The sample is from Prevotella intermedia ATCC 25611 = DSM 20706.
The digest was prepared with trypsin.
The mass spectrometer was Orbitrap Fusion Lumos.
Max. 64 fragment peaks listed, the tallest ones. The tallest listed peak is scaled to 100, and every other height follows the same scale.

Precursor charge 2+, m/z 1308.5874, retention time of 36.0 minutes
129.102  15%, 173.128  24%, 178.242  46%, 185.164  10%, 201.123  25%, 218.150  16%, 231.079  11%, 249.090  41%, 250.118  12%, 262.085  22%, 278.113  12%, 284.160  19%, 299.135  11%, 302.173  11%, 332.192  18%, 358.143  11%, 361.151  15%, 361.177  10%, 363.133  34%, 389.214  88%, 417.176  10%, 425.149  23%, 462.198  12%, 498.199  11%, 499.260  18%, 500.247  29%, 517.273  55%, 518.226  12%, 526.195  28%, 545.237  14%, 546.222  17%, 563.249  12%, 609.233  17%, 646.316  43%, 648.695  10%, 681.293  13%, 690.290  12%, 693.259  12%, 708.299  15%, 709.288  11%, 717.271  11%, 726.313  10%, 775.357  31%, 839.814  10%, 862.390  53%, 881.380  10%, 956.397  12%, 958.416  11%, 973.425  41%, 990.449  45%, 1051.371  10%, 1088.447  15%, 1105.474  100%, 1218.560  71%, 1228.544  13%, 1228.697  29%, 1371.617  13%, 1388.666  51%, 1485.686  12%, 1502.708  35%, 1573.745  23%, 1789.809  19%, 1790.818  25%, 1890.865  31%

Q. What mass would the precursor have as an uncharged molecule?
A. Multiplying (m/z − 1.00728) by 2 gives a neutral mass of 2615.160 Da.

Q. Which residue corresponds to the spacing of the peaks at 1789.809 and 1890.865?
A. gap=101.056; residue=threonine (T); residue mass=101.048

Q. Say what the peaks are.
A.
129.102  y1-H2O
173.128  a2
201.123  b2
218.150  y2
231.079  int(TM(ox)-H2O)
249.090  int(TM(ox))
250.118  int(NY-CO)
262.085  int(M(ox)N)
278.113  int(NY)
284.160  b3-H2O
302.173  b3
332.192  y3
363.133  int(TM(ox)N)
389.214  y4
425.149  int(M(ox)NY)
462.198  int(VTM(ox)N)
500.247  y5-NH3
517.273  y5
526.195  int(TM(ox)NY)
545.237  b5-H2O
546.222  b5-NH3
563.249  b5
646.316  y6
708.299  b6-H2O
709.288  b6-NH3
726.313  b6
775.357  y7
862.390  y8
973.425  y9-NH3
990.449  y9
1088.447  y10-NH3
1105.474  y10
1218.560  y11
1388.666  y13
1485.686  y14-NH3
1502.708  y14
1573.745  y15
1789.809  y17
1790.818  y17 13C
1890.865  y18

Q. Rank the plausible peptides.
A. TVTM(ox)NYTTDANGIIDQSEEQGNAK
Confidence: very strong, 99%

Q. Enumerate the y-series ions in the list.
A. y2, y3, y4, y5, y6, y7, y8, y9, y10, y11, y13, y14, y15, y17 and y18.